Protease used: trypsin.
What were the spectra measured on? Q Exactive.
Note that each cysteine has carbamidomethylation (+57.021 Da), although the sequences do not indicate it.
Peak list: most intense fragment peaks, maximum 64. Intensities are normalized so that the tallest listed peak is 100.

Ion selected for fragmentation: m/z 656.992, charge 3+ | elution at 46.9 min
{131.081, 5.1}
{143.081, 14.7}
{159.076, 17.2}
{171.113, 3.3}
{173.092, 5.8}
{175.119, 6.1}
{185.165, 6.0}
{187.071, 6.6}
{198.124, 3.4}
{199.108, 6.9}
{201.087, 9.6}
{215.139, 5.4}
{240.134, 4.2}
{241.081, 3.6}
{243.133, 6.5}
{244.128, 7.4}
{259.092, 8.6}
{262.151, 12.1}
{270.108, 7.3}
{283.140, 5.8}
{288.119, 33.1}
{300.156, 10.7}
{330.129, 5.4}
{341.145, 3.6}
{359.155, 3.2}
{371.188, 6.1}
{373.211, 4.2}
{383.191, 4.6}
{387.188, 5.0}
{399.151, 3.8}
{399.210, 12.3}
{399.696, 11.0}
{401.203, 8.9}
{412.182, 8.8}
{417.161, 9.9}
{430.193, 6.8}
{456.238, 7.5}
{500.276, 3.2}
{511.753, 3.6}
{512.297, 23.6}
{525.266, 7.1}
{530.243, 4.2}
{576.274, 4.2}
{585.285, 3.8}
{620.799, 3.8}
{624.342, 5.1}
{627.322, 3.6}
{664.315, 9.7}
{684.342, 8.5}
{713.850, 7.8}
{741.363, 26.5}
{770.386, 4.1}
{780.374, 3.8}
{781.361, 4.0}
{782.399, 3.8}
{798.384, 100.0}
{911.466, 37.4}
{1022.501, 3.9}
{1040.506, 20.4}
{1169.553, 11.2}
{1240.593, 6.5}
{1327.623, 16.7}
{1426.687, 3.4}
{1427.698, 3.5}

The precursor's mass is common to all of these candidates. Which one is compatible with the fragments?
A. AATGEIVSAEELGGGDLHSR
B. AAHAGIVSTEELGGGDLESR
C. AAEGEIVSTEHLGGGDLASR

A fits best. Matched ions (b and y): 25 for A, 4 for B and 3 for C.

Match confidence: 99%
Interpreted peaks: 131.081 -> TG-28 internal | 143.081 -> b2 | 159.076 -> TG internal | 171.113 -> LG internal | 173.092 -> AT internal | 175.119 -> y1 | 187.071 -> GE internal | 201.087 -> AE internal | 215.139 -> EI-28 internal | 241.081 -> EE-18 internal | 243.133 -> EI internal | 244.128 -> b3 | 259.092 -> EE internal | 262.151 -> y2 | 270.108 -> TGE-18 internal | 283.140 -> b4-18 | 288.119 -> TGE internal | 300.156 -> GEI internal | 330.129 -> AEE internal | 359.155 -> ATGE internal | 371.188 -> y7^2 | 387.188 -> VSAE internal | 399.210 -> y3 | 399.696 -> y8^2 | 401.203 -> TGEI internal | 412.182 -> b5-18 | 417.161 -> SAEE internal | 430.193 -> b5 | 456.238 -> y9^2 | 511.753 -> y10-18^2 | 512.297 -> y4 | 525.266 -> b6-18 | 576.274 -> y11-18^2 | 585.285 -> y11^2 | 620.799 -> y12^2 | 627.322 -> y5 | 664.315 -> y13^2 | 684.342 -> y6 | 713.850 -> y14^2 | 741.363 -> y7 | 770.386 -> y15^2 | 780.374 -> y8-18 | 781.361 -> y8-17 | 782.399 -> b9-18 | 798.384 -> y8 | 911.466 -> y9 | 1022.501 -> y10-18 | 1040.506 -> y10 | 1169.553 -> y11 | 1240.593 -> y12 | 1327.623 -> y13 | 1426.687 -> y14 | 1427.698 -> y14+i